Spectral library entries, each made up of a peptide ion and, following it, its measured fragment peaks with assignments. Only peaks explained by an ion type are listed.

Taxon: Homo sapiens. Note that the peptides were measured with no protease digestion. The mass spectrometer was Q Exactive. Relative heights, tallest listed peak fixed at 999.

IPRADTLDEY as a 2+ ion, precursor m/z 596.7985
136.0758 289 Y immonium
182.0809 334 y1
183.1500 19 a2
217.0809 42 int DT
229.1184 22 int LD
245.0765 77 int DE
293.1129 216 y2-H2O
367.2470 24 b3
408.1375 27 y3-H2O
553.3114 41 b5
636.3432 54 b6-H2O
654.3571 122 b6
739.4462 84 a7
767.4451 221 b7
882.4679 999 b8
983.5118 86 a9
1011.5063 444 b9
1079.4980 75 y9
Estimated confidence: 99%